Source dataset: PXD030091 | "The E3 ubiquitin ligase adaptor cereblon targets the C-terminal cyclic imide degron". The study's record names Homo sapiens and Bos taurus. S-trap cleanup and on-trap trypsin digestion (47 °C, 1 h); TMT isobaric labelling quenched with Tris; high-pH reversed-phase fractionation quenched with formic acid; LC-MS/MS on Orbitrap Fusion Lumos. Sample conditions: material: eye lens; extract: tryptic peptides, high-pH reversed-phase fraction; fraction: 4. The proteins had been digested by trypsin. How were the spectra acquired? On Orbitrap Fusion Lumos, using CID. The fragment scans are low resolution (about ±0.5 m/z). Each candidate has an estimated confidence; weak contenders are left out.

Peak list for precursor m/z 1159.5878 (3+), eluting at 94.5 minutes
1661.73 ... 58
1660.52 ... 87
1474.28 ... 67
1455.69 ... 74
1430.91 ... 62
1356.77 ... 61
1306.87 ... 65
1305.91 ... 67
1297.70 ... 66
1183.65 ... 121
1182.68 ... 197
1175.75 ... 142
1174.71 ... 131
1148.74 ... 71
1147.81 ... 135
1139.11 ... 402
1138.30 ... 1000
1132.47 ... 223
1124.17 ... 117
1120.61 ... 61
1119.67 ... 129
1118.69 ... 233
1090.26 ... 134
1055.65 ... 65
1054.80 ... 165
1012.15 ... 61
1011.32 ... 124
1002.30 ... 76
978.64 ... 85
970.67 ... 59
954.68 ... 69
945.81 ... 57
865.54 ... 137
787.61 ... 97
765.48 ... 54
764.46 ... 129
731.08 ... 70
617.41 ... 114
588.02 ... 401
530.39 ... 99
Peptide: (tmt)-YRLPSNVDQSALSC(cam)SLSADGM(ox)LTFSGPK(tmt) with an M+1 precursor, favoured / (tmt)-YRLPSNVDQ(deam)SALSC(cam)SLSADGM(ox)LTFSGPK(tmt), outside chance / (tmt)-YRLPSN(deam)VDQSALSC(cam)SLSADGM(ox)LTFSGPK(tmt), outside chance
Protein match: Alpha-crystallin A chain (CRYAA, P02470)
Position in protein: 118-145
Taxon: Bos taurus
Explained peaks, assuming the first:
y3: 530.39
b8++: 588.02
y4: 617.41
b11++: 731.08
y5: 764.46
y5 isotope: 765.48
b12++: 787.61
y6: 865.54
b15++: 954.68
y7: 978.64
b16++: 1011.32
b17++: 1054.80
b18++: 1090.26
b19++: 1147.81
b8: 1174.71
y9: 1182.68
y9 isotope: 1183.65
y10: 1297.70
b23++: 1356.77
y12: 1455.69